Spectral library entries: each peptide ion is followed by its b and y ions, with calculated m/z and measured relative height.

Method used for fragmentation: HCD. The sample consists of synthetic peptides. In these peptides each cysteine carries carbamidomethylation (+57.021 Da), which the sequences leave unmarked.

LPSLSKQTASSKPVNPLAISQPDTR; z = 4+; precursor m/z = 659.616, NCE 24
175.119,1 y1
211.144,5 b2
244.627,9 y4++
276.167,21 y2
298.176,2 b3
308.656,2 y5++
352.172,8 y6++
391.194,2 y3
408.714,13 y7++
411.260,2 b4
428.250,1 b8++
444.233,5 y8++
463.769,5 b9++
488.246,89 y4
498.292,1 b5
507.285,1 b10++
513.623,10 b15+++
545.974,99 b16+++
549.301,7 y10++
550.801,1 b11++
583.668,34 b17+++
607.347,100 b18+++
614.848,2 b12++
616.305,31 y5
626.387,1 b6
645.042,16 b19+++
655.857,4 y12++
674.053,14 b20+++
703.337,84 y6
712.909,3 b14++
713.390,4 y20+++
716.739,2 b21+++
742.401,1 y21+++
769.930,59 b15++
787.432,1 b23+++
809.106,6 y23+++
816.421,44 y7
841.457,3 y24+++
855.463,4 y16++
855.493,4 b8
874.999,19 b17++
887.458,80 y8
890.981,1 y17++
910.517,85 b18++
926.531,2 b9
967.060,13 b19++
1000.542,1 y9
1010.576,3 b20++
1013.563,1 b10
1074.605,3 b21++
1097.595,1 y10

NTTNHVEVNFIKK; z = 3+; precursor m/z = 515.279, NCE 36
147.113,100 y1
216.098,17 b2
275.208,61 y2
388.292,22 y3
535.360,16 y4
614.346,18 y10++
649.403,28 y5
715.394,15 y12++
748.472,15 y6
877.514,38 y7
976.583,22 y8

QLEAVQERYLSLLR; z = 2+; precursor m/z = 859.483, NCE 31
175.119,100 y1
242.150,18 b2
288.203,7 y2
371.193,15 b3
401.287,8 y3
442.230,9 b4
460.787,17 y7++
488.319,13 y4
541.298,5 b5
589.338,7 y9++
601.403,8 y5
659.344,7 b11++
669.357,3 b6
674.391,92 y11++
738.912,8 y12++
764.466,19 y6
795.454,9 y13++
798.399,5 b7
920.568,13 y7
1230.648,7 b10
1430.764,6 b12
1543.848,26 b13

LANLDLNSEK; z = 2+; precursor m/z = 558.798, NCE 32
147.113,8 y1
185.128,64 b2
276.155,5 y2
299.171,44 b3
363.187,19 y3
409.716,2 y7++
412.255,3 b4
466.738,2 y8++
477.230,30 y4
502.256,1 y9++
527.282,3 b5
590.314,45 y5
705.341,92 y6
818.425,45 y7
932.468,100 y8
1003.505,50 y9

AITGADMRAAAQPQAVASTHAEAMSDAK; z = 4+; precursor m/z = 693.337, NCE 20
147.113,1 y1
185.128,20 b2
218.150,3 y2
286.176,5 b3
343.198,1 b4
414.235,1 b5
420.209,1 y4
479.742,2 b10++
515.261,3 b11++
529.262,1 b6
538.591,20 y16+++
579.290,7 b12++
609.775,2 y12++
622.286,1 y6
627.817,1 b13++
659.309,3 y13++
674.006,1 b21+++
694.827,5 y14++
704.348,1 y21+++
748.028,5 y22+++
758.857,1 y15++
776.899,1 b16++
786.371,6 y23+++
807.383,37 y16++
810.050,3 y24+++
816.403,2 b8
829.057,23 y25+++
862.739,100 y26+++
871.412,2 y17++
906.931,1 y18++
958.477,1 b10
1029.515,2 b11
1060.473,1 y10
1157.573,6 b12

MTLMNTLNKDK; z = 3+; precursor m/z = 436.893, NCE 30
147.113,100 y1
233.095,17 b2
262.140,7 y2
346.180,6 b3
390.235,9 y3
416.730,6 y7++
482.250,84 y8++
504.278,38 y4
538.792,30 y9++
589.316,81 y10++
617.362,18 y5
718.409,19 y6
832.452,52 y7
963.493,50 y8

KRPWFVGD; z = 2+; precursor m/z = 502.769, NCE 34
134.045,66 y1
191.066,100 y2
284.671,4 b4++
285.203,33 b2
290.135,20 y3
358.206,52 b5++
382.256,1 b3
407.740,33 b6++
436.250,8 b7++
437.203,3 y4
568.335,25 b4
715.404,94 b5
720.335,5 y6
814.472,36 b6
871.494,6 b7
876.436,5 y7

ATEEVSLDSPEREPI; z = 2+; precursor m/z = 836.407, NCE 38
132.102,3 y1
173.092,16 b2
229.155,31 y2
302.135,12 b3
431.177,26 b4
514.298,18 y4
530.246,3 b5
617.278,1 b6
643.341,3 y5
740.394,34 y6
827.426,100 y7
942.453,36 y8
1029.474,6 b10
1055.537,19 y9
1142.569,72 y10
1241.637,18 y11
1314.617,2 b12
1370.680,8 y12
1443.660,2 b13
1499.722,3 y13